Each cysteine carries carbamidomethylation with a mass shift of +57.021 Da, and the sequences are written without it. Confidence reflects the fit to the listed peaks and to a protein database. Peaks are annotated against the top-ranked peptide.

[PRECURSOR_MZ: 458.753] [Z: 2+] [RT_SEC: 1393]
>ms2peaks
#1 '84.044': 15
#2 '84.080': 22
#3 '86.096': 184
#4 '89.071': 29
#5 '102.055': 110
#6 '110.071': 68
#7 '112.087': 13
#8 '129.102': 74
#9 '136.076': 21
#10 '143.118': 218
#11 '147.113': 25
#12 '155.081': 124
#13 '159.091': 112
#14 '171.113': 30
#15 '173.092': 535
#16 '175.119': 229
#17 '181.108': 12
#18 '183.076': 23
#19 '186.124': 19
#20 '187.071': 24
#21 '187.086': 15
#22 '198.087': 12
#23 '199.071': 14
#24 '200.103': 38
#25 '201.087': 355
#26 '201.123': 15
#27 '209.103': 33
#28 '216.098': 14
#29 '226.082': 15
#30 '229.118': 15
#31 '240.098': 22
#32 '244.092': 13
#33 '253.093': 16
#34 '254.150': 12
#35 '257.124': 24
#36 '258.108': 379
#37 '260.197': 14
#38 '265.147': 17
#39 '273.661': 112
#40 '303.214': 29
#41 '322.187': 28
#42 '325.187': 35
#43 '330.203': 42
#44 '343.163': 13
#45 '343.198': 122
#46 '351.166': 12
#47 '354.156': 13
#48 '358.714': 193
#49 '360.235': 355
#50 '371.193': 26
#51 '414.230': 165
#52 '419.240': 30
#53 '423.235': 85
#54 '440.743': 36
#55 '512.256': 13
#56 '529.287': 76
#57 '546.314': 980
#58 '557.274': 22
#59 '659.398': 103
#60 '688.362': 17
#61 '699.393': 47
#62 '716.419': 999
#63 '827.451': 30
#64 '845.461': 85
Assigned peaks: 175.12 y1 +R, 303.21 y2 +K, 360.24 y3 +G, 546.31 y4 +W, 273.66 y4 2+, 659.40 y5 +I, 330.20 y5 2+, 716.42 y6 +G, 358.71 y6 2+, 845.46 y7 +Q[Deamidated], 423.24 y7 2+, 201.09 b2 +AQ[Deamidated], 258.11 b3 +G, 371.19 b4 +I, 557.27 b5 +W, 529.29 y4-NH3, 265.15 y4-NH3 2+, 699.39 y6-NH3, 183.08 b2-H2O, 240.10 b3-H2O, 173.09 a2, 343.20 a4, 143.12 int. GI-CO, 171.11 int. GI, 186.12 int. GK, 187.07 int. Q[Deamidated]G, 84.08 Imm-K-NH3, 86.10 Imm-L/I, 112.09 Imm-R-NH3, 159.09 Imm-W
Candidates:
#1 AQ[Deamidated]GIWGKR 99%
Calculated monoisotopic mass: 915.4927 Da | Matched intensity: 83% | Bond coverage: 7 of 7 | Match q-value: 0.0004 | Precursor neutral mass: 915.491 Da

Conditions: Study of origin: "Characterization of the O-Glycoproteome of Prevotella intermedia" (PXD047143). Organism: Prevotella intermedia ATCC 25611 = DSM 20706. Conditions of this sample: strain: ATCC 25611. The proteins had been digested by trypsin. Instrument | Orbitrap Fusion Lumos.